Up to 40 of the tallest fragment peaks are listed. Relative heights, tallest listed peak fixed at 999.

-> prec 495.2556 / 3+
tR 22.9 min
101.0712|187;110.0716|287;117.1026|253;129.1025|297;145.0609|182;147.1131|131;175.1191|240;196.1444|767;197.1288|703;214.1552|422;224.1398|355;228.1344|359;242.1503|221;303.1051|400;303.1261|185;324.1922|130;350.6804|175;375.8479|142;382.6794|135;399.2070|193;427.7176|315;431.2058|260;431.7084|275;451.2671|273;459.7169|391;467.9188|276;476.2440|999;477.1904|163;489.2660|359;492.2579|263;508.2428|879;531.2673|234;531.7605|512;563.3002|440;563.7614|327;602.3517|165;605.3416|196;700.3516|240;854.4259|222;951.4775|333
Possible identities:
1. QLVQPGPHAM(+15.99)YAR: 0.99
Modified residues: oxidation on M10; Calculated monoisotopic mass: 1482.7402 Da; Explained intensity: 57%; Protein match: Serine protease 27 (PRSS27, Q9BQR3); Residues: 94-106; Neutral mass: 1482.745 Da; Order not fixed by the main ion series: Q1-L2, V3-Q4, H8-A12
Peaks accounted for: a1 101.07, immonium H 110.07, y1 175.12, a2 214.16, b2-H2O 224.14, b2 242.15, b3-NH3 324.19, y6-CH4SO²⁺ 350.68, y6²⁺ 382.68, y7-CH4SO²⁺ 399.21, y8-CH4SO²⁺ 427.72, y7²⁺ 431.21, y7²⁺ 13C 431.71, b4-H2O 451.27, y8²⁺ 459.72, y9-CH4SO²⁺ 476.24, y4-CH4SO 492.26, y9²⁺ 508.24, y10-NH3²⁺ 563.76, b6-H2O 605.34, y6-CH4SO 700.35, y8-CH4SO 854.43, y9-CH4SO 951.48

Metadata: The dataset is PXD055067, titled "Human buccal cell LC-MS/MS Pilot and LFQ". Sample species: Homo sapiens. Pilot label-free proteomics of buccal cell lysates comparing patients with schizophrenia and matched healthy control subjects, to find easy-to-collect biomarkers. Buccal swab proteins were profiled by data-dependent nanoLC-MS/MS. Recorded for this sample: material: buccal epithelial cells; clinical group: healthy control. Enzymatic digestion was performed using trypsin. The instrument in this experiment was Q Exactive HF-X; ions were fragmented by HCD.